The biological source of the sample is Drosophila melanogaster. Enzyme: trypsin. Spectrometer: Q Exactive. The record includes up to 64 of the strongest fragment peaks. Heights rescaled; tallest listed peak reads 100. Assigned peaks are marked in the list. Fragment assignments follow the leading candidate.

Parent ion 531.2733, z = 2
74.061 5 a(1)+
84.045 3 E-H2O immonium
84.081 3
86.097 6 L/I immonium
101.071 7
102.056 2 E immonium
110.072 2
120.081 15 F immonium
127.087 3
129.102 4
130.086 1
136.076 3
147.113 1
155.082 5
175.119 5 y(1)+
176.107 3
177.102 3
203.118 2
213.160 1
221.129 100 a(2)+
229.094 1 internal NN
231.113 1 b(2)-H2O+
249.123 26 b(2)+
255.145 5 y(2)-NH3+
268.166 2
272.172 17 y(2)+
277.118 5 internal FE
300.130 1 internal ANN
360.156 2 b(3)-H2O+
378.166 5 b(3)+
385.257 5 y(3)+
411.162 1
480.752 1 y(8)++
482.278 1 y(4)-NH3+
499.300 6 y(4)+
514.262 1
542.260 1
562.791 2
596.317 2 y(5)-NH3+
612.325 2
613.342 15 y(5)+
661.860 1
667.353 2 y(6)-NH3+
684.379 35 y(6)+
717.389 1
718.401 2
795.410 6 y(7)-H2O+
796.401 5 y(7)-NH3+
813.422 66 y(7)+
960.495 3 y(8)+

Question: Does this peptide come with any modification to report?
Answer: Modifications to report: none.

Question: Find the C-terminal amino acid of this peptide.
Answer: R, that is, arginine.

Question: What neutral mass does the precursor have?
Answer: 1060.532 Da, i.e. (m/z − 1.00728) × 2.

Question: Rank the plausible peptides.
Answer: TFEANNLPR
Assignment confidence: 0.99

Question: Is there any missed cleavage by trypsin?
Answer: No, none.

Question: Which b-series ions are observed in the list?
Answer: b2 and b3.

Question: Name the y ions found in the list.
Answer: y1, y2, y3, y4, y5, y6, y7 and y8.

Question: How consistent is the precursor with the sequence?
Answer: Error +1.8 ppm vs. calculated m/z 531.2724.